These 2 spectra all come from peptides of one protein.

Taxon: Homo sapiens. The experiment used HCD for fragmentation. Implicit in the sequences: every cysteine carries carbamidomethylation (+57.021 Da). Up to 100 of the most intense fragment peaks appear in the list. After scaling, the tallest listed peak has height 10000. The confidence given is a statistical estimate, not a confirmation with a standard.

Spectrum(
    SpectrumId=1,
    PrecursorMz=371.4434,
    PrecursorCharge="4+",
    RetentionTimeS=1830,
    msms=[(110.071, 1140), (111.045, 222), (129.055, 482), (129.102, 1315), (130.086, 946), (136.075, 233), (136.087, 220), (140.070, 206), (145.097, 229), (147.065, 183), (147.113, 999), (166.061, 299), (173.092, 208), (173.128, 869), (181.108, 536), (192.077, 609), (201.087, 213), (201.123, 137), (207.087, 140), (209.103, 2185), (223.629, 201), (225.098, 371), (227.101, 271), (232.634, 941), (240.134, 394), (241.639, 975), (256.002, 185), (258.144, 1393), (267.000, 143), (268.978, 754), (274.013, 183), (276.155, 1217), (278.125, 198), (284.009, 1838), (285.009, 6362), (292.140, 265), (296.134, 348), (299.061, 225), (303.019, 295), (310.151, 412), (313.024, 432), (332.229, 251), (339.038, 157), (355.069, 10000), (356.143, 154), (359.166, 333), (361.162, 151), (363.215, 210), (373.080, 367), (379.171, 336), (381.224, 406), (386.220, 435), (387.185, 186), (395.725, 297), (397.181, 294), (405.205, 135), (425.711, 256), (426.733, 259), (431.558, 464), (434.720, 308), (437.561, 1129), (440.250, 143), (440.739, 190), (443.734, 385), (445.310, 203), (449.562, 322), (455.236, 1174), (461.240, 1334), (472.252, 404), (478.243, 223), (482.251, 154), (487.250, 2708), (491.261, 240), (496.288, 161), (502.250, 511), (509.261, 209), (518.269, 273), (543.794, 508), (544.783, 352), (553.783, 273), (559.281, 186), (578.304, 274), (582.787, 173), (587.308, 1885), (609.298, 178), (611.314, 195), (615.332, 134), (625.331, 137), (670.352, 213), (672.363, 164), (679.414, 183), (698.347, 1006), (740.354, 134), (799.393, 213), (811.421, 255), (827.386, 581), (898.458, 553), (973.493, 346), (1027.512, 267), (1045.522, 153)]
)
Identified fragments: y1+ +K at 147.113, y2+ +E at 276.155, y4+ +PE at 502.250, y5+ +L at 615.332, y6++ +R at 386.220, y7++ +D at 443.734, y8+ +S at 973.493, y8++ at 487.250, y9++ +I at 543.794, y10++ +S at 587.308, y11+++ +H at 437.561, y12+++ +A at 461.240, b2+ +TA at 173.092, b3+ +H at 310.151, b4+ +S at 397.181, b8++ at 434.720, b9++ +L at 491.261, y1-H2O+ at 129.102, y1-NH3+ at 130.086, y2-H2O+ at 258.144, y3-H2O+ at 387.185, y8-H2O++ at 478.243, y10-H2O++ at 578.304, b3-H2O+ at 292.140, b4-H2O+ at 379.171, b8-H2O++ at 425.711, b9-H2O++ at 482.251, a2+ at 145.097, internal AHS-H2O at 278.125, internal AHS at 296.134, internal PEE at 356.143, internal SDR at 359.166, internal ISDR at 472.252, internal RLPE at 496.288, immonium H at 110.071
Proposed peptides: {"TAHSISDRLPEEK": "99%"}

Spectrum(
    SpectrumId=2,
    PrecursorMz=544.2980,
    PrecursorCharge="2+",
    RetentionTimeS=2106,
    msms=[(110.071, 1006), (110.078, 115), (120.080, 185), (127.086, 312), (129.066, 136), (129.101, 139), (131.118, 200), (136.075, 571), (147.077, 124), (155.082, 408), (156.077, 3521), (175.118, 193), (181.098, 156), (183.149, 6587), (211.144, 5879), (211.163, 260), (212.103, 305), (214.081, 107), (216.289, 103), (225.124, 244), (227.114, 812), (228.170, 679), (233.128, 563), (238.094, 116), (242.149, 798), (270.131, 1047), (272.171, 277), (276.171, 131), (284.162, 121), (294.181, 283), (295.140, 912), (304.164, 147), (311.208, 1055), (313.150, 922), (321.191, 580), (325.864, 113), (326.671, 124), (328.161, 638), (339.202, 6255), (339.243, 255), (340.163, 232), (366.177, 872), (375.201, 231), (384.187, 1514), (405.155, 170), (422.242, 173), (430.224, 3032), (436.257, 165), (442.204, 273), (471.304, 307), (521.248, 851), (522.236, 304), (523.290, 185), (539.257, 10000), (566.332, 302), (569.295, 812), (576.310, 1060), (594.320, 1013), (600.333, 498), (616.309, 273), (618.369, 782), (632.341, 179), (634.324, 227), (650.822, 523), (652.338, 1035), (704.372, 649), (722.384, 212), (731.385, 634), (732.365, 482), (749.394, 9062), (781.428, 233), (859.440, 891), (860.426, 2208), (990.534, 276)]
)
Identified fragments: y1+ +H at 156.077, y2+ +A at 227.114, y3+ +T at 328.161, y4+ +N at 442.204, y5+ +P at 539.257, y5++ at 270.131, y6+ +L at 652.338, y6++ at 326.671, y7+ +P at 749.394, y7++ at 375.201, y9+ +LQ at 990.534, b2+ +PL at 211.144, b3+ +Q at 339.202, b4+ +P at 436.257, y5-H2O+ at 521.248, y6-H2O+ at 634.324, y7-H2O+ at 731.385, y7-NH3+ at 732.365, y8-H2O+ at 859.440, y8-NH3+ at 860.426, y8-H2O++ at 430.224, b3-H2O+ at 321.191, a2+ at 183.149, a3+ at 311.208, internal PN at 212.103, internal LQ at 242.149, internal PNT-H2O at 295.140, internal PNT at 313.150, internal PNTA at 384.187, internal PLPN at 422.242, internal PLPNT at 523.290, internal PLPNTA at 594.320, immonium H at 110.071
Proposed peptides: {"PLQPLPNTAH": "99%"}

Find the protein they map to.
Ribonuclease P protein subunit p21 (RPP21, Q9H633).

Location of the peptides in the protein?
PLQPLPNTAH (126-135), TAHSISDRLPEEK (133-145).

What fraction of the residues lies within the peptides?
The covered part amounts to 20 of 154 residues (13%).